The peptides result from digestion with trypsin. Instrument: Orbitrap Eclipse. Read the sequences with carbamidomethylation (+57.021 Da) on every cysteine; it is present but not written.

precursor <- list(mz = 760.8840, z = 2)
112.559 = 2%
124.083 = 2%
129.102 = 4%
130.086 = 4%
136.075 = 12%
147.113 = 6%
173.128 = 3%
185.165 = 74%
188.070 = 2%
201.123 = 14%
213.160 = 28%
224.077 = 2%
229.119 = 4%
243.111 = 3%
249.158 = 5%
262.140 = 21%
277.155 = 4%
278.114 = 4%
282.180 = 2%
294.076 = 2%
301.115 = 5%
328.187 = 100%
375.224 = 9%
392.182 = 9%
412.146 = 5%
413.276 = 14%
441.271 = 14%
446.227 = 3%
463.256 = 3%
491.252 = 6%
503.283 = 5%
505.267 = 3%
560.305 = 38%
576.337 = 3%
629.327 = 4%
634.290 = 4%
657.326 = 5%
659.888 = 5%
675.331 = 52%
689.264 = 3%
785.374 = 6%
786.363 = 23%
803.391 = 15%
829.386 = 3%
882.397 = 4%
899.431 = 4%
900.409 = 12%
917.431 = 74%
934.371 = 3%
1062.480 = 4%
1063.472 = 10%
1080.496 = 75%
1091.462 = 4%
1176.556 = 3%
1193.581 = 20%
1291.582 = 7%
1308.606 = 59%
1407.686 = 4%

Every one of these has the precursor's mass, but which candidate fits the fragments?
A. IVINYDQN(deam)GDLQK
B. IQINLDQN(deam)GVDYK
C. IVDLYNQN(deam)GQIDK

The peptide is IVDLYNQN(deam)GQIDK (C).

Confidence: 99%
Ions assigned: 129.102: y1-H2O+; 130.086: y1-NH3+; 136.075: immonium Y; 147.113: y1+; 185.165: a2+; 201.123: DL-CO internal; 213.160: b2+; 229.119: DL internal; 243.111: NQ internal; 249.158: LY-CO internal; 262.140: y2+; 277.155: LY internal; 278.114: YN internal; 301.115: QN(deam)G internal; 328.187: b3+; 375.224: y3+; 392.182: DLY internal; 413.276: a4+; 441.271: b4+; 491.252: VDLY internal; 503.283: y4+; 560.305: y5+; 657.326: y6-H2O+; 675.331: y6+; 785.374: y7-H2O+; 786.363: y7-NH3+; 803.391: y7+; 899.431: y8-H2O+; 900.409: y8-NH3+; 917.431: y8+; 1062.480: y9-H2O+; 1063.472: y9-NH3+; 1080.496: y9+; 1176.556: y10-NH3+; 1193.581: y10+; 1291.582: y11-NH3+; 1308.606: y11+; 1407.686: y12+